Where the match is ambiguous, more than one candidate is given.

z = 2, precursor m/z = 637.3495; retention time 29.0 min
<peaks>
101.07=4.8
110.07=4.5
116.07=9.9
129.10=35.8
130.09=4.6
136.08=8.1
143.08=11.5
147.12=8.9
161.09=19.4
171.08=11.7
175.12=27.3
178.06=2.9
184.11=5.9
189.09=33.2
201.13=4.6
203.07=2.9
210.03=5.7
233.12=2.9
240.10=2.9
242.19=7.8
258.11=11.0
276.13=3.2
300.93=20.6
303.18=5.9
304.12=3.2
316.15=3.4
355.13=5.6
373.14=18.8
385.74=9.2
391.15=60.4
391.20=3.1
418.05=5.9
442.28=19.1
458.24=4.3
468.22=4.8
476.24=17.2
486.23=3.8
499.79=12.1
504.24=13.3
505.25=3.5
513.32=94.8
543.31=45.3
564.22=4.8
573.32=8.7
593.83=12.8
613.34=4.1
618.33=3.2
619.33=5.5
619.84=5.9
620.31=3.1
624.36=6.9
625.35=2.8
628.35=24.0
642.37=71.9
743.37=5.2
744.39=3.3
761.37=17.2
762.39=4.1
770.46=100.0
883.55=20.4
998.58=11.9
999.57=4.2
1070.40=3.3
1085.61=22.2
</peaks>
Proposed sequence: STSDIKEPIQR (high)
Intensity explained: 77% | Bonds covered: 9 of 10 | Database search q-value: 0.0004 | Source protein: 16S rRNA (cytosine(967)-C(5))-methyltransferase (rsmB, A0AB35FYH1) | Observed mass: 1272.684 Da
Peaks accounted for:
| m/z | ion |
|---|---|
| 101.07 | immonium Q |
| 161.09 | a2 |
| 171.08 | b2-H2O |
| 175.12 | y1 |
| 189.09 | b2 |
| 203.07 | internal SD |
| 242.19 | internal IK |
| 258.11 | b3-H2O |
| 276.13 | b3 |
| 303.18 | y2 |
| 304.12 | internal TSD |
| 316.15 | internal SDI |
| 373.14 | b4-H2O |
| 385.74 | y6 2+ |
| 391.15 | b4 |
| 442.28 | y7 2+ |
| 476.24 | a5 |
| 499.79 | y8 2+ |
| 504.24 | b5 |
| 513.32 | y4 |
| 543.31 | y9 2+ |
| 593.83 | y10 2+ |
| 624.36 | y5-H2O |
| 628.35 | p-H2O 2+ |
| 642.37 | y5 |
| 743.37 | b7-H2O |
| 761.37 | b7 |
| 770.46 | y6 |
| 883.55 | y7 |
| 998.58 | y8 |
| 1085.61 | y9 |

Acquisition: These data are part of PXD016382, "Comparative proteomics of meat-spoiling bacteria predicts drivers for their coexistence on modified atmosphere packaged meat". Recorded for this sample: material: bacterial cells; medium: meat simulation medium; time: exponential growth phase. Cleavage enzyme: trypsin. Mass spectrometer: Q Exactive HF-X. Fragmentation method: HCD.